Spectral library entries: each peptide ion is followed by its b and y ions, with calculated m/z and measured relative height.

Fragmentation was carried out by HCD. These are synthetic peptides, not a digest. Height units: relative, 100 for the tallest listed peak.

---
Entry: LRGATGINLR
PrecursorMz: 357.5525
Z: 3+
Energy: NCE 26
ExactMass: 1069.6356
mzs: [175.1190, 201.6266, 250.1530, 258.1686, 270.1924, 278.6637, 288.2030, 327.2139, 398.2510, 402.2459, 499.2987, 515.3300, 556.3202, 572.3515, 669.4042]
intensities: [10, 1, 2, 2, 2, 2, 12, 1, 8, 100, 7, 10, 88, 19, 5]
assignment: ["y1", "y3^2", "b5^2", "y4^2", "b2", "b6^2", "y2", "b3", "b4", "y3", "b5", "y4", "b6", "y5", "b7"]

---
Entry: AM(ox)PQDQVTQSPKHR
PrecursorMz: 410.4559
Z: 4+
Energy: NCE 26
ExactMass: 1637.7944
mzs: [175.1190, 219.0798, 269.1664, 285.1595, 312.1779, 312.6824, 316.1326, 376.7117, 427.2356, 441.8970, 444.1911, 474.2479, 476.7698, 537.3256, 540.7991, 559.2181, 598.3126, 624.3576, 662.3419, 687.2767, 752.4162, 853.4639]
intensities: [10, 23, 3, 2, 6, 8, 2, 9, 100, 2, 8, 17, 54, 20, 3, 6, 7, 23, 3, 10, 7, 4]
assignment: ["y1", "b2", "y4^2", "y7^3", "y2", "y5^2", "b3", "y6^2", "y7^2", "y11^3", "b4", "y12^3", "y8^2", "y4", "y9^2", "b5", "y10^2", "y5", "y11^2", "b6", "y6", "y7"]

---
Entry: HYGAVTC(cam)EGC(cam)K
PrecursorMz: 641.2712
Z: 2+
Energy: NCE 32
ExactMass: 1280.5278
mzs: [147.1128, 301.1295, 307.1435, 358.1510, 364.1649, 429.1881, 493.2075, 528.2565, 572.7417, 629.3042, 653.2382, 754.2858, 789.3348, 853.3542, 918.3774, 924.3914, 975.3989, 981.4128, 1135.4296, 1144.4762]
intensities: [8, 83, 11, 5, 21, 10, 10, 11, 1, 3, 14, 29, 4, 13, 6, 11, 6, 100, 4, 53]
assignment: ["y1", "b2", "y2", "b3", "y3", "b4", "y4", "b5", "y10^2", "b6", "y5", "y6", "b7", "y7", "b8", "y8", "b9", "y9", "b10", "y10"]

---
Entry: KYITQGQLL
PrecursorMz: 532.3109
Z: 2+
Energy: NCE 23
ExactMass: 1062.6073
mzs: [132.1019, 245.1860, 292.1656, 405.2496, 410.2216, 430.2660, 466.7636, 506.2973, 558.3246, 634.3559, 659.3723, 691.3774, 819.4359, 932.5200]
intensities: [32, 39, 3, 30, 22, 4, 20, 8, 4, 14, 18, 7, 100, 58]
assignment: ["y1", "y2", "b2", "b3", "b7^2", "y4", "b8^2", "b4", "y5", "b5", "y6", "b6", "b7", "b8"]

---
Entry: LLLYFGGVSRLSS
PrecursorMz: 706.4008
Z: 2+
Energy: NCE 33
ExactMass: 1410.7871
mzs: [193.0819, 227.1754, 340.2595, 455.2431, 462.2671, 503.3228, 549.2991, 648.3675, 705.3890, 762.4105, 909.4789, 1072.5422, 1106.6357, 1185.6262, 1298.7103]
intensities: [3, 100, 35, 3, 4, 4, 13, 4, 16, 79, 84, 54, 2, 30, 3]
assignment: ["y2", "b2", "b3", "y9^2", "y4", "b4", "y5", "y6", "y7", "y8", "y9", "y10", "b10", "y11", "y12"]

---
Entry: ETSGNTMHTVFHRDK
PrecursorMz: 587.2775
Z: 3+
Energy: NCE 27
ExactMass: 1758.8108
mzs: [147.1128, 231.0975, 351.6877, 520.2752, 585.7955, 636.3193, 693.3408, 702.3682, 721.8515, 765.3676, 807.3599, 815.8914, 902.4843]
intensities: [4, 7, 2, 5, 18, 26, 15, 14, 32, 100, 7, 11, 4]
assignment: ["y1", "b2", "y5^2", "y8^2", "y9^2", "y10^2", "y11^2", "y5", "y12^2", "y13^2", "b14^2", "y14^2", "y7"]

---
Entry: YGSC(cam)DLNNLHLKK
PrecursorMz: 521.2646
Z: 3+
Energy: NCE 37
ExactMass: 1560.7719
mzs: [147.1128, 221.0921, 275.2078, 308.1241, 376.7425, 388.2918, 490.3060, 525.3508, 547.8195, 583.1817, 627.8348, 638.4348, 671.3508, 696.2657, 699.8616, 752.4777, 866.5207, 979.6047, 1094.6317]
intensities: [67, 100, 86, 17, 4, 50, 24, 78, 18, 16, 31, 28, 19, 5, 30, 47, 98, 43, 59]
assignment: ["y1", "b2", "y2", "b3", "y6^2", "y3", "y8^2", "y4", "y9^2", "b5", "y10^2", "y5", "y11^2", "b6", "y12^2", "y6", "y7", "y8", "y9"]

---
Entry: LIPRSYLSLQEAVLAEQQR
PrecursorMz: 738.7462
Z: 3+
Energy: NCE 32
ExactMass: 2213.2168
mzs: [175.1190, 227.1754, 303.1775, 372.7036, 431.2361, 465.7740, 560.2787, 586.3453, 631.3158, 650.8666, 686.3852, 730.4246, 735.9194, 744.3999, 843.4683, 914.5054, 930.5407, 994.5316, 1300.7260, 1371.7631, 1470.8315]
intensities: [10, 23, 8, 4, 19, 3, 44, 11, 99, 28, 19, 5, 5, 100, 56, 35, 19, 19, 5, 8, 3]
assignment: ["y1", "b2", "y2", "y6^2", "y3", "b8^2", "y4", "b10^2", "y5", "b11^2", "b12^2", "b6", "b13^2", "y6", "y7", "y8", "b8", "y17^2", "b11", "b12", "b13"]

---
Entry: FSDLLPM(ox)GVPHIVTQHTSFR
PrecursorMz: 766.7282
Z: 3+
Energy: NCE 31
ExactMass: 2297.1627
mzs: [175.1190, 350.1347, 409.2194, 463.2187, 510.2671, 544.7960, 576.3028, 613.3254, 647.3260, 661.8518, 662.3419, 711.3860, 739.8968, 775.3846, 813.4145, 861.9409, 876.4323, 918.4829, 975.0249, 975.5007, 1032.5385, 1076.0544, 1088.5847, 1225.6437, 1322.6964, 1323.6765, 1478.7863]
intensities: [5, 50, 2, 19, 4, 1, 5, 4, 6, 40, 23, 2, 8, 4, 6, 100, 14, 13, 2, 24, 4, 2, 9, 5, 56, 29, 2]
assignment: ["y1", "b3", "y3", "b4", "y4", "y9^2", "b5", "y10^2", "y5", "y11^2", "b12^2", "y12^2", "y13^2", "y6", "y14^2", "y15^2", "y7", "y16^2", "y17^2", "y8", "y18^2", "y19^2", "y9", "y10", "y11", "b12", "y13"]

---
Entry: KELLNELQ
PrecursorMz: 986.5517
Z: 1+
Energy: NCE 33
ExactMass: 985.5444
mzs: [147.0764, 258.1448, 260.1605, 371.2289, 389.2031, 484.3130, 503.2460, 598.3559, 616.3301, 727.3985, 729.4141, 840.4825]
intensities: [44, 40, 39, 73, 6, 93, 11, 28, 11, 100, 7, 93]
assignment: ["y1", "b2", "y2", "b3", "y3", "b4", "y4", "b5", "y5", "b6", "y6", "b7"]

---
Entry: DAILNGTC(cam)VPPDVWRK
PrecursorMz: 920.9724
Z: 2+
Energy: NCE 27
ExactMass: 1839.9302
mzs: [187.0713, 300.1554, 303.2139, 413.2395, 489.2932, 527.2824, 588.3616, 657.8348, 714.8563, 771.3983, 800.4413, 863.4589, 897.4941, 944.4506, 996.5625, 1156.5931, 1314.6624, 1428.7052, 1541.7893]
intensities: [7, 34, 5, 6, 6, 4, 17, 14, 5, 16, 8, 5, 100, 10, 10, 15, 20, 13, 5]
assignment: ["b2", "b3", "y2", "b4", "y3", "b5", "y4", "y11^2", "y12^2", "y13^2", "y6", "y15^2", "y7", "b9", "y8", "y9", "y11", "y12", "y13"]

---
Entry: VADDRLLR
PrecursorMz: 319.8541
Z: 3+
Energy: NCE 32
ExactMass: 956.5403
mzs: [171.1128, 175.1190, 279.1977, 288.2030, 336.7112, 394.2247, 401.2871, 429.7432]
intensities: [2, 26, 35, 9, 100, 14, 17, 46]
assignment: ["b2", "y1", "y4^2", "y2", "y5^2", "y6^2", "y3", "y7^2"]

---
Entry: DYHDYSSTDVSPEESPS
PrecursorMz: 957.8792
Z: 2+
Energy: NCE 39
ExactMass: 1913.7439
mzs: [203.1026, 279.0975, 290.1347, 416.1565, 485.1829, 531.1834, 645.2726, 694.2467, 781.2787, 868.3108, 905.3579, 969.3585, 1084.3854, 1183.4539, 1270.4858]
intensities: [100, 3, 14, 48, 5, 57, 4, 19, 10, 2, 1, 3, 17, 4, 2]
assignment: ["y2", "b2", "y3", "b3", "b8^2", "b4", "y6", "b5", "b6", "b7", "b16^2", "b8", "b9", "b10", "b11"]